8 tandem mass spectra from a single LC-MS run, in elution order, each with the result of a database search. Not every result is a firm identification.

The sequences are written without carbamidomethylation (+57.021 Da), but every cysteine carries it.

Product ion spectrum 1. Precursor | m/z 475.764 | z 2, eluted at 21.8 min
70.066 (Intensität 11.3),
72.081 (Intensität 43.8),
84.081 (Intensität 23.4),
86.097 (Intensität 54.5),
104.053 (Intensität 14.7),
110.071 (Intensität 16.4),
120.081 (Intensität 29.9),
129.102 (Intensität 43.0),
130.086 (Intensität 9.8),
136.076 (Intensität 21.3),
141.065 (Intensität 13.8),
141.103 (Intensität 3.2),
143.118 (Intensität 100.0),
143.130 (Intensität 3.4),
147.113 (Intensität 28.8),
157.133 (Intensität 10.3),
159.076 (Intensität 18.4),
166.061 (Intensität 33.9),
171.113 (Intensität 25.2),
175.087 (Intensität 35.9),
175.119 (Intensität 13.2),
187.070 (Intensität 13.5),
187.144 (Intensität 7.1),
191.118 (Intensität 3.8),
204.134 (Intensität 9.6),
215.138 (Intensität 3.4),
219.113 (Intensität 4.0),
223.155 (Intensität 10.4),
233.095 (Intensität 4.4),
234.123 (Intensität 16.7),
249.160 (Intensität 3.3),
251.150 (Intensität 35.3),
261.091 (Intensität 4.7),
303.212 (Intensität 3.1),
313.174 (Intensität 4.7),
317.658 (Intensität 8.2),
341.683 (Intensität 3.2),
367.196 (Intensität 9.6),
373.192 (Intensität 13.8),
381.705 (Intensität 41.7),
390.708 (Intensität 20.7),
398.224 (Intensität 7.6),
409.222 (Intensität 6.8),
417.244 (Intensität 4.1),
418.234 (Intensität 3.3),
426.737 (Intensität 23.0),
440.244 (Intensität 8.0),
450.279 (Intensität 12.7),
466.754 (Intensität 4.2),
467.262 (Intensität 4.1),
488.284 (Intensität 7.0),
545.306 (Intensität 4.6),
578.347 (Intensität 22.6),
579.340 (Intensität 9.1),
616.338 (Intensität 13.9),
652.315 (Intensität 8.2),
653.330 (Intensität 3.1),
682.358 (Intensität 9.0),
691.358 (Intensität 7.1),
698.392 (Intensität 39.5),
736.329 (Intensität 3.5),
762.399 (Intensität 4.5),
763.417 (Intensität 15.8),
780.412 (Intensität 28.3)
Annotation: 72.081 = immonium V, 84.081 = immonium K-17, 120.081 = immonium F, 129.102 = y1-18, 130.086 = y1-17, 143.118 = a2, 147.113 = y1, 171.113 = b2, 303.212 = y2, 373.192 = b3, 390.708 = y5^2, 440.244 = y6^2, 450.279 = y3, 466.754 = precursor-18^2, 578.347 = y4, 780.412 = y5
Putative peptide: AVW[+15.9949]QFRK (fairly confident)
Chemical formula: C45H67N13O10 | Monoisotopic mass: 949.5134 Da | Precursor neutral mass: 949.513 Da

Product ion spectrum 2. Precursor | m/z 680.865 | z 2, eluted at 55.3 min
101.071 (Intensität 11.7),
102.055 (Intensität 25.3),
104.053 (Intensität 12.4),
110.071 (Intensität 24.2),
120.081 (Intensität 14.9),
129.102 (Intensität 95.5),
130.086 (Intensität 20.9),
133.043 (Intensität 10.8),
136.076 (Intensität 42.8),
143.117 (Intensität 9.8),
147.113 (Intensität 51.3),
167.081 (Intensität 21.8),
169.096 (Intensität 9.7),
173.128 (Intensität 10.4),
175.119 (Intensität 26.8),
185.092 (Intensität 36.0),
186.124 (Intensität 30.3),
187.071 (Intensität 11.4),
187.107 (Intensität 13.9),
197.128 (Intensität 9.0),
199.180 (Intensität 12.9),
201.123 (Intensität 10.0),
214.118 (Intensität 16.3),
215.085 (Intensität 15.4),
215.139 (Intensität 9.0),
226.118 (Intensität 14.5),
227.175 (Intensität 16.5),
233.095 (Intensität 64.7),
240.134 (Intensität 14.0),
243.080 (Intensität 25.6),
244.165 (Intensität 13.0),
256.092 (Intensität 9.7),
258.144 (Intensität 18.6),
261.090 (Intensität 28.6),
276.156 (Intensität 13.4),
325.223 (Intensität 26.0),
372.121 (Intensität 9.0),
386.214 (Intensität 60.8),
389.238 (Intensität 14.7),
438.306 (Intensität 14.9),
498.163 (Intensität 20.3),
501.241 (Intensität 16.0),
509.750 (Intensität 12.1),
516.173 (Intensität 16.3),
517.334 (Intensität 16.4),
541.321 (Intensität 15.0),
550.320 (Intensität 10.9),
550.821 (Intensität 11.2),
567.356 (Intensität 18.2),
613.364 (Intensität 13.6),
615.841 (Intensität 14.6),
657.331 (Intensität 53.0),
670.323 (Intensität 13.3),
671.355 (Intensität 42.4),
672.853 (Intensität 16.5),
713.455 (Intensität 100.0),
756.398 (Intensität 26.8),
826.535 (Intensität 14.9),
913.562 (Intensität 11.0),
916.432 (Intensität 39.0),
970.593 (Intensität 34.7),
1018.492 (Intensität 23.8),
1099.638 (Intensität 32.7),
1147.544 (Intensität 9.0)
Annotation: 102.055 = a1, 104.053 = immonium M, 129.102 = y1-18, 130.086 = y1-17, 147.113 = y1, 173.128 = int. SL-28, 187.071 = int. EG, 197.128 = int. PV, 201.123 = int. SL, 233.095 = a2, 243.080 = b2-18, 258.144 = y2-18, 261.090 = b2, 276.156 = y2, 325.223 = int. PVK, 372.121 = b3-18, 389.238 = y3, 438.306 = int. LPVK, 516.173 = b5-18, 517.334 = y4, 541.321 = y10-18^2, 550.320 = y10^2, 550.821 = y10^2 iso1, 615.841 = y11^2, 671.355 = precursor-18^2, 713.455 = y6, 826.535 = y7, 970.593 = y9, 1099.638 = y10
Putative peptide: EMEGSLPVKIEK isolated at M+1 (confident)
Chemical formula: C59H102N14O20S | Monoisotopic mass: 1358.7116 Da | Precursor neutral mass: 1359.715 Da (M+1 peak)

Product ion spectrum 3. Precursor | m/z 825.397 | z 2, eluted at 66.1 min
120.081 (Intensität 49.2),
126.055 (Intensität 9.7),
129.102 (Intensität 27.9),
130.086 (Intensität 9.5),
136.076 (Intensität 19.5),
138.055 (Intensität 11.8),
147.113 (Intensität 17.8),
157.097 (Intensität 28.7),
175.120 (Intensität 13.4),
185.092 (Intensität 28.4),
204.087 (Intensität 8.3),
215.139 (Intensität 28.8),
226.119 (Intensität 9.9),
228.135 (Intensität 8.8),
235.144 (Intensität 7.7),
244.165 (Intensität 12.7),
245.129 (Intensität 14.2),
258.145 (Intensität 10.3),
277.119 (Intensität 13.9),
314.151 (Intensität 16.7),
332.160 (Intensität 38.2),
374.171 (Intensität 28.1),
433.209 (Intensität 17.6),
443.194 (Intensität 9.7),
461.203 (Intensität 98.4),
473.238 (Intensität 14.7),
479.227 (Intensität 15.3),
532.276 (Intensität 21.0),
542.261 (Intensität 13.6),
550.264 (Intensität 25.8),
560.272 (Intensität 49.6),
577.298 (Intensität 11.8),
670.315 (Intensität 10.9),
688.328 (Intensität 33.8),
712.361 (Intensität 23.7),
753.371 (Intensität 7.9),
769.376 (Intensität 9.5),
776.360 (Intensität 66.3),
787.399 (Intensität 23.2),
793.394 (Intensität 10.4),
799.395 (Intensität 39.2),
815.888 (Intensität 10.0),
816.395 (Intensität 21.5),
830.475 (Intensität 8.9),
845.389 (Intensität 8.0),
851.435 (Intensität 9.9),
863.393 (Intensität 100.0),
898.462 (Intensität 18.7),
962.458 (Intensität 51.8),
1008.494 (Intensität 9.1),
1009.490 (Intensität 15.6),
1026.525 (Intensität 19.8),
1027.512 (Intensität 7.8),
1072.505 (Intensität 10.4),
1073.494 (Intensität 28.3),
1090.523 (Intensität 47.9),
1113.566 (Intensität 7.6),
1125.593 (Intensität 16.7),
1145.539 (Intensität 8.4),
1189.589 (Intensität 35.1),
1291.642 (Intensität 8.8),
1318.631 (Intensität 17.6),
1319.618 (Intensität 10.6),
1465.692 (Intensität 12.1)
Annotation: 120.081 = immonium F, 129.102 = y1-18, 130.086 = y1-17, 147.113 = y1, 157.097 = a2, 185.092 = b2, 314.151 = b3-18, 332.160 = b3, 374.171 = int. PFE, 433.209 = a4, 443.194 = b4-18, 461.203 = b4, 473.238 = int. PFEV, 532.276 = a5, 542.261 = b5-18, 560.272 = b5, 816.395 = precursor-18^2, 1072.505 = y11-18, 1073.494 = y11-17, 1090.523 = y11, 1189.589 = y12, 1318.631 = y13, 1465.692 = y14
Putative peptide: SPFEVNVGMALGDAN[+0.9840]K (leaning); else SPFEVN[+0.9840]VGMALGDANK (doubtful)
The fragments leave the site open.
Precursor neutral mass: 1648.779 Da

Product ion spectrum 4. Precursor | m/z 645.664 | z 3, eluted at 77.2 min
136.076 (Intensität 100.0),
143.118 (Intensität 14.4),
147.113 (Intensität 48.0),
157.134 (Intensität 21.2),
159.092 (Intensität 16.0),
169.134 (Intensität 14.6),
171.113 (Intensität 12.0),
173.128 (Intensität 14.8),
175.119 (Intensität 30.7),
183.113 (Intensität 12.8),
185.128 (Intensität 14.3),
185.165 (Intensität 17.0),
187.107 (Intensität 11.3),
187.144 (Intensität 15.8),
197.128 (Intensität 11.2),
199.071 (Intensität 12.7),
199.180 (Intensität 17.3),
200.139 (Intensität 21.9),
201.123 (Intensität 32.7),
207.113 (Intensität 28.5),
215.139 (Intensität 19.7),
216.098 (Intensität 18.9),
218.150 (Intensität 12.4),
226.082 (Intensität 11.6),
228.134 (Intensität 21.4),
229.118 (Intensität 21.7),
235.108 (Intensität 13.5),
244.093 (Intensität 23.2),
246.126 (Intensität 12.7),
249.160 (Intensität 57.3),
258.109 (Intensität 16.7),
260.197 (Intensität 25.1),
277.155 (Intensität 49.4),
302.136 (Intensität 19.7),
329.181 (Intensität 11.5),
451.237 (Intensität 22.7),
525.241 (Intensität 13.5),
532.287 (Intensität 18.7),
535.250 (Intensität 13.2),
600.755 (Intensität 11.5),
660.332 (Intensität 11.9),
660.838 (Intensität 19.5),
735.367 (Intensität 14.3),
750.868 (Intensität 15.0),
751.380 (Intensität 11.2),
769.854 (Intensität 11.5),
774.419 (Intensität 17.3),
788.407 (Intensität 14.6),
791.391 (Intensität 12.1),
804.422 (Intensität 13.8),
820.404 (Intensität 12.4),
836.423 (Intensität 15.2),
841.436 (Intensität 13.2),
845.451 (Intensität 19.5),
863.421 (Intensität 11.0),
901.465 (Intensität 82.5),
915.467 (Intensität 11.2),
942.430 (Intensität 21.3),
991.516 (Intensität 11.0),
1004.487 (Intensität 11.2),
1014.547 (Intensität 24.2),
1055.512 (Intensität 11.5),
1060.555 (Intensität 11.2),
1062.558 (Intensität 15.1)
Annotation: 147.113 = y1, 216.098 = a2, 226.082 = b2-18, 244.093 = b2, 260.197 = y2, 329.181 = int. QTV, 535.250 = y4, 735.367 = y6, 845.451 = y15^2, 863.421 = y7, 901.465 = y16-17^2
Putative peptide: NESAQALKDLQTVCDIK isolated at M+2 (leaning)
Precursor neutral mass: 1933.970 Da (M+2 peak)

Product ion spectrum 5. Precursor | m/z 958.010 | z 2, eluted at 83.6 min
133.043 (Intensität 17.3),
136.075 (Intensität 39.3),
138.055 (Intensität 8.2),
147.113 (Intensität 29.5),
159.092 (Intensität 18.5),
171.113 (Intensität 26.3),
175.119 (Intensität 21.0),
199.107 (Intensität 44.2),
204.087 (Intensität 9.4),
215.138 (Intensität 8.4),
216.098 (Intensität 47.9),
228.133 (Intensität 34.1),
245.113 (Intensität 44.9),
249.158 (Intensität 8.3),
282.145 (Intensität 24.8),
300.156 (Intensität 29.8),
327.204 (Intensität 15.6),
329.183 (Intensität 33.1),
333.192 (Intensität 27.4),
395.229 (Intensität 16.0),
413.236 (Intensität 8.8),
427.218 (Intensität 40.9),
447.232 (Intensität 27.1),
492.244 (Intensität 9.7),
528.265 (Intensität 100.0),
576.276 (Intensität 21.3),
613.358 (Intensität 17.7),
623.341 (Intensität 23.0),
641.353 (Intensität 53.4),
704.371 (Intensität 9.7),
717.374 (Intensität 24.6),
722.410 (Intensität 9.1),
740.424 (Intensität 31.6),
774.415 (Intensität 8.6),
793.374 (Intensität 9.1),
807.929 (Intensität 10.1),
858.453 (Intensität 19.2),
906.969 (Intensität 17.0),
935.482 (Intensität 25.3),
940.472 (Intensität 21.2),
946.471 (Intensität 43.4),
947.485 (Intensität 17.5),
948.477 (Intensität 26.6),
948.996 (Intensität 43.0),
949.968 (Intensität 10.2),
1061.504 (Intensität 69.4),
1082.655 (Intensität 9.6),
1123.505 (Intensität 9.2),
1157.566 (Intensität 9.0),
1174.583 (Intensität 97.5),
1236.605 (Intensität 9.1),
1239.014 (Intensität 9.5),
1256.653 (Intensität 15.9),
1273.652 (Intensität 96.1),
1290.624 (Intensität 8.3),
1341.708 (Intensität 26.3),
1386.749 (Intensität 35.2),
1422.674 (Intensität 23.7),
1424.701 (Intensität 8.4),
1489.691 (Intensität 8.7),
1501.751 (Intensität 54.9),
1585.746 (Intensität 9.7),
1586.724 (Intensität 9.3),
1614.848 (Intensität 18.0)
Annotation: 147.113 = y1, 159.092 = immonium W, 282.145 = b3-18, 300.156 = b3, 333.192 = y2, 395.229 = b4-18, 413.236 = b4, 447.232 = y3, 807.929 = y15^2, 946.471 = y8, 948.996 = precursor-17^2, 1501.751 = y14, 1614.848 = y15
Putative peptide: EGLLSVALQGAELEGNWK isolated at M+1 (tentative)
Precursor neutral mass: 1914.005 Da (M+1 peak)

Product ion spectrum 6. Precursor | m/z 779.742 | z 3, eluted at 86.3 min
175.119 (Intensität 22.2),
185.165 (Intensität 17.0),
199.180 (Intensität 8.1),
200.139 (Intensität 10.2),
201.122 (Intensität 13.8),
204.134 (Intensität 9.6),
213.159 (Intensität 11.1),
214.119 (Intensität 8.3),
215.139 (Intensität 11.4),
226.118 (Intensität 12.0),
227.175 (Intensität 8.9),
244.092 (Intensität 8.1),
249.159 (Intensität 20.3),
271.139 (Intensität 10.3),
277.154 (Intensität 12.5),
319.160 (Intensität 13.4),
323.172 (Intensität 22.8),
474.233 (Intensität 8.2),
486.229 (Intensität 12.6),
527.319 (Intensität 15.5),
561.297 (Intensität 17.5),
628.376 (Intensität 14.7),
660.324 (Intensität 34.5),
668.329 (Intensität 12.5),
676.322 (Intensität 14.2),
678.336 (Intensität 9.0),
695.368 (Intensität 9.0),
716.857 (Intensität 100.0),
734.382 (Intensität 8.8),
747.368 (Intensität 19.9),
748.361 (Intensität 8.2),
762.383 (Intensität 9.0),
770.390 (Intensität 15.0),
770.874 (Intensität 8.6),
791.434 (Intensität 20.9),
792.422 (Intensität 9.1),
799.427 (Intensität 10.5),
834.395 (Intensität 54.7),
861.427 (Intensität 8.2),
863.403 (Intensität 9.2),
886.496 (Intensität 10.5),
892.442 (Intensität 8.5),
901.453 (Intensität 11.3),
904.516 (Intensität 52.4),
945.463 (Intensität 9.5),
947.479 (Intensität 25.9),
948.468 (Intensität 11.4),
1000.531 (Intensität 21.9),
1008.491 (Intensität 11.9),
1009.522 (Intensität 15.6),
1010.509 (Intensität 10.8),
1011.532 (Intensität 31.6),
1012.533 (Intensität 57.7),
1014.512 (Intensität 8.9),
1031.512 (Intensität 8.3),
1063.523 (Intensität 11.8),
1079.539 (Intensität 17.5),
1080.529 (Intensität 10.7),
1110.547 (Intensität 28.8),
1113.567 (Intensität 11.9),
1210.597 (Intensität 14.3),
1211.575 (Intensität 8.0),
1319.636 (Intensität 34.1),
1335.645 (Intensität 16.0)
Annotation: 175.119 = y1, 199.180 = int. II-28, 201.122 = int. IS, 226.118 = int. PQ, 227.175 = int. II, 249.159 = a2, 277.154 = b2, 323.172 = int. PPQ, 561.297 = y5, 660.324 = b6-18, 668.329 = y12^2, 676.322 = y6, 678.336 = b6, 695.368 = b12^2, 716.857 = y13^2, 747.368 = y7, 791.434 = b7, 834.395 = y8, 886.496 = b8-18, 904.516 = b8, 947.479 = y9, 1110.547 = y10, 1335.645 = y12
Putative peptide: IYTKGDIIPPQYISADAVTDR isolated at M+1 (confident)
Chemical formula: C105H166N26O34 | Monoisotopic mass: 2335.2060 Da | Precursor neutral mass: 2336.204 Da (M+1 peak)

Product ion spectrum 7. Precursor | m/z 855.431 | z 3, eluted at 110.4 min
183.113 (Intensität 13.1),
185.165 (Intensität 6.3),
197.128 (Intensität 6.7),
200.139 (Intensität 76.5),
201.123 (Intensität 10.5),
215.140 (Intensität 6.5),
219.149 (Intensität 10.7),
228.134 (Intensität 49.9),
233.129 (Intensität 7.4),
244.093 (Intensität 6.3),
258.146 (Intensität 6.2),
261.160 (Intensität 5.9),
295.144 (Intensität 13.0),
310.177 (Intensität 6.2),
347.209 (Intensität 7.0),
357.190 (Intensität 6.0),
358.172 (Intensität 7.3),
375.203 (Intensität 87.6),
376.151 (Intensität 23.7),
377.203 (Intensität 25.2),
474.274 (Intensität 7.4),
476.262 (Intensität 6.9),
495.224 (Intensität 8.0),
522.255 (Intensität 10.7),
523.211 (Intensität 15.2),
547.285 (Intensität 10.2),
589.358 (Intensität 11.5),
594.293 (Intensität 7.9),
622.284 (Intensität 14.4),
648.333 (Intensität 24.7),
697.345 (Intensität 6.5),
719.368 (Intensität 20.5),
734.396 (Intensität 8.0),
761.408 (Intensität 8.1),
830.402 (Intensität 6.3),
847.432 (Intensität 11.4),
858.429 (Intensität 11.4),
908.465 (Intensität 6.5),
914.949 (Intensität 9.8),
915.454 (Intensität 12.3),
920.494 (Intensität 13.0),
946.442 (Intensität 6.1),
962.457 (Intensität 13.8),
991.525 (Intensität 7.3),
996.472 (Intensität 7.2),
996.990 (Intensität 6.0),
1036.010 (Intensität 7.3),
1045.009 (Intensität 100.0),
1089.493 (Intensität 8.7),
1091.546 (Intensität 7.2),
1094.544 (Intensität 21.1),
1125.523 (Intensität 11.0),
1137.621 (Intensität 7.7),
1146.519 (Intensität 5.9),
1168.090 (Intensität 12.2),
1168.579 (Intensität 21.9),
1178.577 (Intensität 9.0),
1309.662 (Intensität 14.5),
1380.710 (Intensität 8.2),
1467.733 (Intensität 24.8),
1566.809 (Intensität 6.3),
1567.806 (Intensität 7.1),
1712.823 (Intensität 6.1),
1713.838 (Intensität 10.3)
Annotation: 183.113 = int. VT-18, 197.128 = int. VP, 200.139 = a2, 201.123 = int. VT, 228.134 = b2, 244.093 = int. AGD, 258.146 = y2-18, 261.160 = int. LF, 347.209 = a3, 357.190 = b3-18, 358.172 = b3-17, 375.203 = b3, 376.151 = int. PYD, 377.203 = y3, 474.274 = b4, 589.358 = y5, 622.284 = int. PYDFV, 734.396 = b6, 761.408 = y7, 908.465 = y8, 914.949 = y17^2, 915.454 = y17^2 iso1, 991.525 = y9-18, 996.472 = b8, 1036.010 = y19-18^2, 1045.009 = y19^2, 1094.544 = y20^2, 1137.621 = y10, 1168.090 = y21^2, 1309.662 = y12, 1380.710 = y13, 1467.733 = y14, 1566.809 = y15, 1567.806 = y15 iso1, 1713.838 = y16
Putative peptide: NLFVPYDFVSAGDKTFGDLVTEK isolated at M+2 (confident)
Chemical formula: C119H176N26O37 | Monoisotopic mass: 2561.2690 Da | Precursor neutral mass: 2563.271 Da (M+2 peak)

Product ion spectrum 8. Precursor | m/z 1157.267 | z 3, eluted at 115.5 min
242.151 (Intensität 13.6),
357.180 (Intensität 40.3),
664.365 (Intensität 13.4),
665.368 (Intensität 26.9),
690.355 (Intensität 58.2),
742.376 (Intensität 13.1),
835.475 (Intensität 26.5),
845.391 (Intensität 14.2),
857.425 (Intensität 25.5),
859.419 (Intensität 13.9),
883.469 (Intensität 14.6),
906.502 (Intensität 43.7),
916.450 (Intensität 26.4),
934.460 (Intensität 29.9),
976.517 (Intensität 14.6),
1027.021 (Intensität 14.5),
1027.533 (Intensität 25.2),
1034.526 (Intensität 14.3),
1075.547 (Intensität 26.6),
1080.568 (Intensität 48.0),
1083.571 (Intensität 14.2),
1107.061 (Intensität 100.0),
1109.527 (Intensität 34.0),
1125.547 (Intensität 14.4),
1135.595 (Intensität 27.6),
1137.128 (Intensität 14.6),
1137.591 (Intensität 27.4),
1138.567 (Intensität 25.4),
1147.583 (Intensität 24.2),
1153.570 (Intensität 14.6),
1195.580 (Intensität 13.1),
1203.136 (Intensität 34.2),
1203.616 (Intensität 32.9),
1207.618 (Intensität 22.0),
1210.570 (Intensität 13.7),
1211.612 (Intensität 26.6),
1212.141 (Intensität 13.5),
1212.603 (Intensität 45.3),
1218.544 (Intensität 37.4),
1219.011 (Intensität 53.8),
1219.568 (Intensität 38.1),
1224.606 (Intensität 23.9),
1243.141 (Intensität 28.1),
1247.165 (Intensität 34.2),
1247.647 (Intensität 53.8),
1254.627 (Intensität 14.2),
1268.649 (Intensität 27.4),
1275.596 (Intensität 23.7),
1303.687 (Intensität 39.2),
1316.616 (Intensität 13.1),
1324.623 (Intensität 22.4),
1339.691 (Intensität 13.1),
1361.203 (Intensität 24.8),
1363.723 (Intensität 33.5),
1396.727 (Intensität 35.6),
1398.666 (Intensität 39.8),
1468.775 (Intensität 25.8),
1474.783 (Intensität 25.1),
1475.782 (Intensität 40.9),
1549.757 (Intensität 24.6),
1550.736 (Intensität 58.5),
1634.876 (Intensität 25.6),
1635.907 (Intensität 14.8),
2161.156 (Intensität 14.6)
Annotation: 690.355 = y6, 845.391 = b8-18, 883.469 = y17^2, 916.450 = b9-18, 934.460 = b9, 976.517 = y19^2, 1027.021 = y20^2, 1075.547 = y11, 1083.571 = y21^2, 1195.580 = y12-17, 1203.136 = y23-18^2, 1203.616 = y23-17^2, 1212.141 = y23^2, 1212.603 = y12, 1468.775 = y28^2, 1474.783 = b29^2, 1634.876 = y16
Putative peptide: GLSFETLDAIQ[+0.9840]KLTGEMPLVLHGGTGIPADM[+15.9949]IK (leaning); else GLSFETLDAIQKLTGEMPLVLHGGTGIPADM[+15.9949]IK isolated at M+1 (doubtful)
Either deamidation, or the instrument picked a heavier isotope.
Precursor neutral mass: 3468.779 Da

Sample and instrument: Proteins were subjected to digestion with trypsin.